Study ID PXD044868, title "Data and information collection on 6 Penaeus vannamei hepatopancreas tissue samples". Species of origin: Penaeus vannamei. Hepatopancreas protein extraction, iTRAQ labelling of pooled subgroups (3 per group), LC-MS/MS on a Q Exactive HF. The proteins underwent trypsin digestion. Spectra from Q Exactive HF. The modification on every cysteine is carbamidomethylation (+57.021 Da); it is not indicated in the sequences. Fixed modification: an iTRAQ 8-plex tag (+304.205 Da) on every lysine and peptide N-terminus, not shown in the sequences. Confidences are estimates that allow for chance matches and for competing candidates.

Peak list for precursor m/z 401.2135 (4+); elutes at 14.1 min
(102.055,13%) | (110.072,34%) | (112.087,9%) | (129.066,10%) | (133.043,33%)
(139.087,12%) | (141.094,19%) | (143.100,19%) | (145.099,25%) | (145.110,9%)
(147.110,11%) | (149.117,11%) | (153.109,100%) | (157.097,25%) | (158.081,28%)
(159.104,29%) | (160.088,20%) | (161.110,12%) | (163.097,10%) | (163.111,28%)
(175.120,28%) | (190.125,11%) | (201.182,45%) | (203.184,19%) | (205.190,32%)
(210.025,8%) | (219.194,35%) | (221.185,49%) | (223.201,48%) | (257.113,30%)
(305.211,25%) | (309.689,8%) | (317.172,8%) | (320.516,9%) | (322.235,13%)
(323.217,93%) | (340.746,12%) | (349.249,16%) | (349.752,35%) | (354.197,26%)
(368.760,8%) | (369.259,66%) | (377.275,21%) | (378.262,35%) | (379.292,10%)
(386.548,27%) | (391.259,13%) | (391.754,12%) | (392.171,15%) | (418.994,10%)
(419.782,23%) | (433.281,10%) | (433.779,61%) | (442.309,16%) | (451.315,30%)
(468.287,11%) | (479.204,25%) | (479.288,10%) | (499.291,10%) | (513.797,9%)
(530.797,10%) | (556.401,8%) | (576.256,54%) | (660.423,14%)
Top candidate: KECPSGCR
Confidence in the match: very strong, 99%
Monoisotopic mass: 1600.8275 Da; Mass error: -1.6 ppm; Explained intensity: 22%; Cleavages seen: 6 of 7; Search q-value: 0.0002; Observed mass: 1600.825 Da
Matched peaks: 175.120: y1+; 392.171: y3+; 479.204: y4+; 576.256: y5+; 369.259: b1++; 433.779: b2++; 513.797: b3++; 102.055: E immonium; 112.087: R-NH3 immonium; 133.043: C(cam) immonium; 305.211: whole tag